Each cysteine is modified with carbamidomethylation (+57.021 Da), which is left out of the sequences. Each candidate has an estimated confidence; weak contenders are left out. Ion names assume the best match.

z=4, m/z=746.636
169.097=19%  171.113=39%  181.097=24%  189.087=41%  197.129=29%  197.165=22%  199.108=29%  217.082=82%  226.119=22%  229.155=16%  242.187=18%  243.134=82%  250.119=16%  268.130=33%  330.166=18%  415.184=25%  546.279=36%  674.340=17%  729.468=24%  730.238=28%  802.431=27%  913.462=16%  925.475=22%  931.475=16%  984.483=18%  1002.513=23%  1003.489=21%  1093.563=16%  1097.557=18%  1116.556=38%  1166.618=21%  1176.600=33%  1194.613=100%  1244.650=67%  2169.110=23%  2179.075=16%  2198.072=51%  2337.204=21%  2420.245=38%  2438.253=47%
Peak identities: {"y5": 546.279, "b2 +KL": 242.187, "b6": 674.340, "b7 +K": 802.431, "b8 +E": 931.475, "b9 +A": 1002.513, "b10 +N": 1116.556, "b11 +K": 1244.650, "b19": 2169.110, "b21 +PA": 2337.204, "b22 +T": 2438.253, "y2-H2O": 243.134, "y3-H2O": 330.166, "b8-H2O": 913.462, "b22-H2O": 2420.245, "int PA": 169.097, "int LG": 171.113, "int TP-H2O": 181.097, "int TS": 189.087, "int TP": 199.108, "int SE": 217.082, "int PTSE": 415.184}
Rank 1: KLSESEKEANKPLGDREKEPATPTSEL (prob. 90%)
Modifications: none
Explained intensity: 60%
Cleavages seen: 10 of 26
Protein: Small-subunit processome Utp12 domain-containing protein (CELE_T10B5.3, O76407)
Species: Caenorhabditis elegans
Termini: one end was not made by the enzyme
Residues the ladder does not order: K1-L2, S3-E6, P12-E19, P20-A21, P23-L27

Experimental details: Sample from Caenorhabditis elegans. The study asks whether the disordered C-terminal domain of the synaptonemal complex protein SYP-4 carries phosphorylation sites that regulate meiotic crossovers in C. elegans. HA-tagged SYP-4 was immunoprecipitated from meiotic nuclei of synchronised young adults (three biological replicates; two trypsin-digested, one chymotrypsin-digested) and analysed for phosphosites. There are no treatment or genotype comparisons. Sample details: strain: syp-4::ha(ie29); gfp::cosa-1(meIs8); genotype: HA-tagged SYP-4, GFP-tagged COSA-1; material: meiotic nuclei from germline; time: young adult (48 hours after L1); medium: peptone-enriched nematode growth medium with E. coli OP50; treatment: bait: anti-HA antibody (SYP-4::HA); extract: anti-HA immunoprecipitation, in-gel digestion. Digest: chymotrypsin.